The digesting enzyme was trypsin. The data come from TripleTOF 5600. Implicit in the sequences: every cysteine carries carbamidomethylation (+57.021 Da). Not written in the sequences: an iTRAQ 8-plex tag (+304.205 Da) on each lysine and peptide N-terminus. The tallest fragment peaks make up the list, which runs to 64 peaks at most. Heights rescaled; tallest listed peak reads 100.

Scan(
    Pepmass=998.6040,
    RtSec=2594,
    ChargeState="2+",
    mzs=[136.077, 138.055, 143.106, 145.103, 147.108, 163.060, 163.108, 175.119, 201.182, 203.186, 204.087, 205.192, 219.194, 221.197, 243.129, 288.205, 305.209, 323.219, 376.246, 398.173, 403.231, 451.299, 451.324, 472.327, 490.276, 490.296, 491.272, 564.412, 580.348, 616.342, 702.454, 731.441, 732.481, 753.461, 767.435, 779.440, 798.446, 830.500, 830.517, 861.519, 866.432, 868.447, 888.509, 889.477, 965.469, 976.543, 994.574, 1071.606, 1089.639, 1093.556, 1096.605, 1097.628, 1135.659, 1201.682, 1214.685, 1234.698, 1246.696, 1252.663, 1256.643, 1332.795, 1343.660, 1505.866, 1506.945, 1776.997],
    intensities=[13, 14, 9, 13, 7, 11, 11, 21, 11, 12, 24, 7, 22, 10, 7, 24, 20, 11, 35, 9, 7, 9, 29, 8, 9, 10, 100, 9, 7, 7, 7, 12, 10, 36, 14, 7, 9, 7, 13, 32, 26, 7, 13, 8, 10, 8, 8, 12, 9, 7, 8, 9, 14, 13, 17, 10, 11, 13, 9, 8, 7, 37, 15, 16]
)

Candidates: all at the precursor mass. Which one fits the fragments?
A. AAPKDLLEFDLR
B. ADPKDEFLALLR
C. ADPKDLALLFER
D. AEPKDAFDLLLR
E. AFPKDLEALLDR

B, ADPKDEFLALLR. The number of matched b and y ions is 4 for A, 11 for B, 7 for C, 4 for D and 3 for E.

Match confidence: confident, 99%
Assignments: 175.119 y1, 288.205 y2, 376.246 b1, 472.327 y4, 491.272 b2, 732.481 y6, 753.461 y10^2, 798.446 b9^2, 861.519 y7, 976.543 y8, 1135.659 b5, 1246.696 b6-H2O